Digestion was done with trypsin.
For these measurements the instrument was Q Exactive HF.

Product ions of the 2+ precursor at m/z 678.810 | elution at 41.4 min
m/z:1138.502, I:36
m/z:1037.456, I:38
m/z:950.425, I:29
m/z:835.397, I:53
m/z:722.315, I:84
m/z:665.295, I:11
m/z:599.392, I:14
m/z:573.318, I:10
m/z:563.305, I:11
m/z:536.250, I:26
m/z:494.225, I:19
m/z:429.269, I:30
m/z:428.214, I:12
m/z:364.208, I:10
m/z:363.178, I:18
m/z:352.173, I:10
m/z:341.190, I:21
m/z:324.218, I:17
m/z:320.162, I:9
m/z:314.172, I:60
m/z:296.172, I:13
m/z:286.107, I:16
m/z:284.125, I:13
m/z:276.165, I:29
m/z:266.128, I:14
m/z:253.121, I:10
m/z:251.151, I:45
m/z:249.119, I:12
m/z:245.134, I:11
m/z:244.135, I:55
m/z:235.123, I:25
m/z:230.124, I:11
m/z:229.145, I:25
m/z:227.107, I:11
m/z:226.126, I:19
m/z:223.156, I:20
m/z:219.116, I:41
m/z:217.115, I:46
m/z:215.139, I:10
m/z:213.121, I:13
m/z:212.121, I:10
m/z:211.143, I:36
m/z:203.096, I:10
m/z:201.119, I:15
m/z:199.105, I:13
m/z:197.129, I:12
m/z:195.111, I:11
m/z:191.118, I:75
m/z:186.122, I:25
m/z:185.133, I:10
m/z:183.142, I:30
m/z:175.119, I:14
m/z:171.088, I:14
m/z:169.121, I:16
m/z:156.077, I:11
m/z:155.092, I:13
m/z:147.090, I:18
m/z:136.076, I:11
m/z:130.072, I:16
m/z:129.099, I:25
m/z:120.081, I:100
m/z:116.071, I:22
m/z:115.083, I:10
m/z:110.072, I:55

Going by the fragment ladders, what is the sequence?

From precursor m/z 678.810 and charge 2+, the neutral mass comes to 1355.605 Da.

Take water plus a proton (19.018) as the start and read the y series from the C-terminus:
y1 175.119: +156.101 = R
y2 276.165: +101.046 = T
y4 536.250: +260.085 = a mass that would fit E + M
y5 665.295: +129.045 = E
y6 722.315: +57.020 = G
y7 835.397: +113.082 = L/I
y8 950.425: +115.028 = D
y9 1037.456: +87.031 = S
y10 1138.502: +101.046 = T
The last y ion falls 218.11 short of MH+, which corresponds to a mass that would fit A + F

b ladder (N-terminus first), start = proton (1.007):
b2 219.116: +218.109 = a mass that would fit A + F
b3 320.162: +101.046 = T

Combined: [gap 218.109]TSDLGE[gap 260.085]TR. These steps give only the mass of each gap. L = Leu or Ile.

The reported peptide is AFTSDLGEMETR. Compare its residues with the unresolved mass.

Gap 218.109 -> AF (218.106)
Gap 260.085 -> ME (260.083)
Its calculated mass is 1355.603 Da, and the precursor gives 1355.605.

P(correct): 99%
Marked peaks:
  120.081 imm(F)
  175.119 y1+
  191.118 a2+
  219.116 b2+
  276.165 y2+
  320.162 b3+
  536.250 y4+
  665.295 y5+
  722.315 y6+
  835.397 y7+
  950.425 y8+
  1037.456 y9+
  1138.502 y10+